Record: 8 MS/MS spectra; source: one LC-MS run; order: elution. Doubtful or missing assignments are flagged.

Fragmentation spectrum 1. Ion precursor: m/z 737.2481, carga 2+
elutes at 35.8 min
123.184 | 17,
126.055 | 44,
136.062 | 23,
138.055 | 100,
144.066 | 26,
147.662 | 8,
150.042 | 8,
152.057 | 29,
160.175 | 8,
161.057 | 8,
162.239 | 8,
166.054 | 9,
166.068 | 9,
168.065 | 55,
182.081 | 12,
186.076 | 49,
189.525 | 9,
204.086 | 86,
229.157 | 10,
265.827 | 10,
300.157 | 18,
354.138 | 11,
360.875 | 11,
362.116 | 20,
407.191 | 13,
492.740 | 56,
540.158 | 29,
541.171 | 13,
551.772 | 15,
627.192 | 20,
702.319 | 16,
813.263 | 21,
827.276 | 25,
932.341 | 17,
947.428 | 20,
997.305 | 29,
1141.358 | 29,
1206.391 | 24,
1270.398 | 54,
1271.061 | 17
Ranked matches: unidentified

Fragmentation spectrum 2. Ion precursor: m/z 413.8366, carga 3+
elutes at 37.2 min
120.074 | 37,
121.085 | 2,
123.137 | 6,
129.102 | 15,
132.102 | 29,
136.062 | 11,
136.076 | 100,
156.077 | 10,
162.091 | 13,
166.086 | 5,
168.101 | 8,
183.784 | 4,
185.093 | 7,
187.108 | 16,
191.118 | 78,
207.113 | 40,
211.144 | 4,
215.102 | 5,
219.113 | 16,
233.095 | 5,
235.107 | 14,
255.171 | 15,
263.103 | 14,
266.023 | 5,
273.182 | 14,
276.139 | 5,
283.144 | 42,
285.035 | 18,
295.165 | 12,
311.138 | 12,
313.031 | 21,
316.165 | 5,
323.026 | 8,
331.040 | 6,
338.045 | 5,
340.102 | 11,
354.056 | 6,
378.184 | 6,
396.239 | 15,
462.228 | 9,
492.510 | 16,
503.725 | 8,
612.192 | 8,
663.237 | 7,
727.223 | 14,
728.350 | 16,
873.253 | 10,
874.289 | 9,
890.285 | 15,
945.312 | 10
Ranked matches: unidentified

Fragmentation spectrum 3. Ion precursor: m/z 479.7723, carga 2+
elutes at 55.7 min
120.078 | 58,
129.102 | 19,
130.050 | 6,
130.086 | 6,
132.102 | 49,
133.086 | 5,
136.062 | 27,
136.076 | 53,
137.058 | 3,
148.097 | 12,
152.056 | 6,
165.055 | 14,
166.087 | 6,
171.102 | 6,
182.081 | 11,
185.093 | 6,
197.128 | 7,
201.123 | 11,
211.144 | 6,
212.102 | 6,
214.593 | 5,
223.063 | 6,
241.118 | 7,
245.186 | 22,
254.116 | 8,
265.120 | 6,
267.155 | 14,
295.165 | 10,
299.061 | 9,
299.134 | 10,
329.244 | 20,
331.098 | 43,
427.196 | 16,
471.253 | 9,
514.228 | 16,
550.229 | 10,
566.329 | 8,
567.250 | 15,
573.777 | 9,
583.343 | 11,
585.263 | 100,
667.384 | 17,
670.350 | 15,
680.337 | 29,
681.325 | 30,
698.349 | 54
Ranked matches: unidentified

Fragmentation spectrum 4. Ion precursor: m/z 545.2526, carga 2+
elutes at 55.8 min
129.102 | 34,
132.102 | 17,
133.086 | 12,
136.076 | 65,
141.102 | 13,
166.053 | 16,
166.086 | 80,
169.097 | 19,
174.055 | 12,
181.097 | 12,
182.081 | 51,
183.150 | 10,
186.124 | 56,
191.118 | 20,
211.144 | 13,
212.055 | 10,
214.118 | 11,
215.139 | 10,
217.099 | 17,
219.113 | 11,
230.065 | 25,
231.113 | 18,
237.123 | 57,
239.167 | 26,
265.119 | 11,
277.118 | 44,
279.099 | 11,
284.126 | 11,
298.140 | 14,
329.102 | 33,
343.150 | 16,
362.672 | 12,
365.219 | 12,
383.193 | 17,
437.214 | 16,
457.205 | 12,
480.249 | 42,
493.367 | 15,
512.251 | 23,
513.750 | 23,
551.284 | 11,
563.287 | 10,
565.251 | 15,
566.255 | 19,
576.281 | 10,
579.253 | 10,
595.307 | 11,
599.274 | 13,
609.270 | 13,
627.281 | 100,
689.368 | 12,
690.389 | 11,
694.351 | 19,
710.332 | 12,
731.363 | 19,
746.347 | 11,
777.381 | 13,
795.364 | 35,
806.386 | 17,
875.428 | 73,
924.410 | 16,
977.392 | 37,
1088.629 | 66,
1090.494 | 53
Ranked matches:
- M[Oxidation]PPAVDPAEF (prob. 80%)
- anything else (prob. 20%)
Fragment matches: b6 = 627.281; y1 = 166.086; y2-H2O = 277.118; b8 = 795.364; b5 = 512.251; internal PAVD = 383.193; a2 = 217.099; b9 = 924.410; internal PAE = 298.140; b6-H2O = 609.270; b2-CH4SO = 181.097; internal PPAV = 365.219; internal DPA = 284.126; internal PAVDPA = 551.284

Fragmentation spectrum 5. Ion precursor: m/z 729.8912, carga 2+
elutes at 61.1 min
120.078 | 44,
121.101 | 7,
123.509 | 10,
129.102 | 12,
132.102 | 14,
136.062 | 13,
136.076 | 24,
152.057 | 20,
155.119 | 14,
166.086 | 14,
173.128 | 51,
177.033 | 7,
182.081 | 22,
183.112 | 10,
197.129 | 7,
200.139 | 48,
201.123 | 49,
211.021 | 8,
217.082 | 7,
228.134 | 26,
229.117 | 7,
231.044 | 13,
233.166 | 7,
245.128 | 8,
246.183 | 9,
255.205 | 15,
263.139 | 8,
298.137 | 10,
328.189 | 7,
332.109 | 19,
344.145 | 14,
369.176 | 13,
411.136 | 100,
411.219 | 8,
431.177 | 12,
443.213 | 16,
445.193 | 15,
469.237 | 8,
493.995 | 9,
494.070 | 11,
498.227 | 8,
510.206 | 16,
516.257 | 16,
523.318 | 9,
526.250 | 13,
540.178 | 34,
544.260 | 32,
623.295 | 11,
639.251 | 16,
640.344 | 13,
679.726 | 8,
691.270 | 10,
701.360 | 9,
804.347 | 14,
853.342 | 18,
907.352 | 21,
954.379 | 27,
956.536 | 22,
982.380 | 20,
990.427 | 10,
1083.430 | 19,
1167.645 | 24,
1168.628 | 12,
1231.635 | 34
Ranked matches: no confident match

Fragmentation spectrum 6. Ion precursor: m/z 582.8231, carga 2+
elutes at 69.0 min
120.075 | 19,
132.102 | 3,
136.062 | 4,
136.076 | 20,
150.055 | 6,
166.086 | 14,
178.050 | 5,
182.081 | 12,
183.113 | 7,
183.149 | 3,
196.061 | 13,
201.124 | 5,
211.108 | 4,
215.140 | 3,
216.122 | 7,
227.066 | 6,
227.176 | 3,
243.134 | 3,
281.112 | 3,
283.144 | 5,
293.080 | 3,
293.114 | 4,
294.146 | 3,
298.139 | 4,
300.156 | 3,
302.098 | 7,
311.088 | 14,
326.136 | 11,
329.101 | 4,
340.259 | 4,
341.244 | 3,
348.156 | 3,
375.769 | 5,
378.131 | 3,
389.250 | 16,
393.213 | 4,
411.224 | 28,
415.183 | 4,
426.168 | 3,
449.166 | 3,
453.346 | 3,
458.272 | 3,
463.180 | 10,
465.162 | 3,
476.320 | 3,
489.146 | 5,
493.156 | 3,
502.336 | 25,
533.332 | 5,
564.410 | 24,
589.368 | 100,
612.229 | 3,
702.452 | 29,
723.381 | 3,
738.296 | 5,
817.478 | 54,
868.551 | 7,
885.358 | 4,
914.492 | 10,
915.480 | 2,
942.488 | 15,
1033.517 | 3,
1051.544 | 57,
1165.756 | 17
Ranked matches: unknown

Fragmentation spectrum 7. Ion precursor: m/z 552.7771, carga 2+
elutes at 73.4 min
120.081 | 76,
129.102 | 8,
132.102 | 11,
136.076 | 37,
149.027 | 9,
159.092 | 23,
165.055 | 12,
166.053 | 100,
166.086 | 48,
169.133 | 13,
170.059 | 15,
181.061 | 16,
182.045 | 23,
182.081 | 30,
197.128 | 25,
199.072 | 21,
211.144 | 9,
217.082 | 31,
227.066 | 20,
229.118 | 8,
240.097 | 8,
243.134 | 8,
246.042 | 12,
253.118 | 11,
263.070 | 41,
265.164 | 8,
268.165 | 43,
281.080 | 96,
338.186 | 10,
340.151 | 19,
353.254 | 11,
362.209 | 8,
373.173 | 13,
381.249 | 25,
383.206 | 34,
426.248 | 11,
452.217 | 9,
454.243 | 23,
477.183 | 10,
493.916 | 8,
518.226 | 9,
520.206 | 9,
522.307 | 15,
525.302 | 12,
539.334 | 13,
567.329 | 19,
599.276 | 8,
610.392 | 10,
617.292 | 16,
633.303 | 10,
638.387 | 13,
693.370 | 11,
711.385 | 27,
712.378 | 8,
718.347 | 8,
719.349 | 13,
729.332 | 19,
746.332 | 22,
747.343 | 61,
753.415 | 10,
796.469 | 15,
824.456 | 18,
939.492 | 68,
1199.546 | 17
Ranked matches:
- WPVALSGLDM[Oxidation] (prob. 99%)
Formula: C50H77N11O15S; Theoretical neutral mass: 1103.5321 Da; Order not shown by the fragments: W1-V3, S6-G7
Fragment matches: y1 = 166.053; y2 = 281.080; b9 = 939.492; internal PVA = 268.165; y2-H2O = 263.070; b3 = 383.206; y2-CH4SO = 217.082; b7 = 711.385; internal PVAL = 381.249; imm(W) = 159.092; b4 = 454.243; b5 = 567.329; b8 = 824.456; a8 = 796.469; internal SGLD = 373.173; a5 = 539.334; internal PVALSG = 525.302; b7-H2O = 693.370; a4 = 426.248; y5-H2O = 520.206

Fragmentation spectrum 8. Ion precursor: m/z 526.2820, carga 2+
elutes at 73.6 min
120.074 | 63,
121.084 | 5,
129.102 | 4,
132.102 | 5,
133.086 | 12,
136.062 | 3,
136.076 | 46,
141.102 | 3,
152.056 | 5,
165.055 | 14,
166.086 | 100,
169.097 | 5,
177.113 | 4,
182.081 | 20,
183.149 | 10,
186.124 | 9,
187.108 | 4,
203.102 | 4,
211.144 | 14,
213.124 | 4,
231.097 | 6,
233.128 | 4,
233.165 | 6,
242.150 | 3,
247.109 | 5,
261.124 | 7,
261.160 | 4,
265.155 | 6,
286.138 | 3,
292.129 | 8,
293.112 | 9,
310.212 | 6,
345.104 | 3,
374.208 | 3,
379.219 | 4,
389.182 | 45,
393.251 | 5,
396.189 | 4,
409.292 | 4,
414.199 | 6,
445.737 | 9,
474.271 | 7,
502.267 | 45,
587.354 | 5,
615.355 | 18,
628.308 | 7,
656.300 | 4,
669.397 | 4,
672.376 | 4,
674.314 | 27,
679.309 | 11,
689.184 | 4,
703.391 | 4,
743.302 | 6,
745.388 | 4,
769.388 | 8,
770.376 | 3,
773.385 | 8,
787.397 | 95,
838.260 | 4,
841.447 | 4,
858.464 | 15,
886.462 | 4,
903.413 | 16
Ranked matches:
- IPYQIGDVF (prob. 98%)
Formula: C51H74N10O14; Theoretical neutral mass: 1050.5386 Da; Order not shown by the fragments: I1-P2
Fragment matches: y1 = 166.086; b7 = 787.397; imm(Y) = 136.076; b4 = 502.267; internal PYQ = 389.182; internal PYQIGD = 674.314; b5 = 615.355; b2 = 211.144; a2 = 183.149; b7-H2O = 769.388; internal YQ = 292.129; a4 = 474.271; internal PY = 261.124; y2 = 265.155; internal QIGD = 414.199; a5 = 587.354; b8 = 886.462; internal PY-CO = 233.128; b6 = 672.376; internal QI = 242.150; b3 = 374.208; b7-NH3 = 770.376; internal IGD = 286.138

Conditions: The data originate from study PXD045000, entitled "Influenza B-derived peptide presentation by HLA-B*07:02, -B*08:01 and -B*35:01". Sample origin: Homo sapiens. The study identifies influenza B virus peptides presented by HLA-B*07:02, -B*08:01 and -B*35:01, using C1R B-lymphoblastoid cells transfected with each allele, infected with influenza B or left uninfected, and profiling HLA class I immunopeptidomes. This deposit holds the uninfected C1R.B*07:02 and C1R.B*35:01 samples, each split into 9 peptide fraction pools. Sample conditions: strain: C1R.B*35:01; material: B-lymphoblastoid cells; genotype: transfected with HLA-B*35:01; treatment: uninfected; extract: HLA class I peptides immunopurified with W6/32 antibody; fraction: pool 1. The peptides under study were measured in the absence of a protease digestion step. For these measurements the instrument was Q Exactive.